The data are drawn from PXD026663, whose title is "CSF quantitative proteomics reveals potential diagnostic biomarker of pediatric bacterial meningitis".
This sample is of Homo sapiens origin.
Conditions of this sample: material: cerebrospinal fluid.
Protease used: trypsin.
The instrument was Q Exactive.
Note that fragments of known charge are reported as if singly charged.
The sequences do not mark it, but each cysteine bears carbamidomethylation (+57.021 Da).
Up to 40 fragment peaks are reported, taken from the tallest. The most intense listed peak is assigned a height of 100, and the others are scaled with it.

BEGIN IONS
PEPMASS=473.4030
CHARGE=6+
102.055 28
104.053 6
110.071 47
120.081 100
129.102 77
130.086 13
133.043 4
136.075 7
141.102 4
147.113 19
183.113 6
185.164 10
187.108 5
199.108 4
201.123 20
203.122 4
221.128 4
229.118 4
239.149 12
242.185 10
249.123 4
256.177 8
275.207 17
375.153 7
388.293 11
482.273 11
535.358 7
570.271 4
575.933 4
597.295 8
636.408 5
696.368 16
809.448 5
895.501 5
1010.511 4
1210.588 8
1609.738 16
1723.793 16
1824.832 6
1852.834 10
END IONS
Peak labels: -
Peptide: unidentified
Neutral mass: 2834.374 Da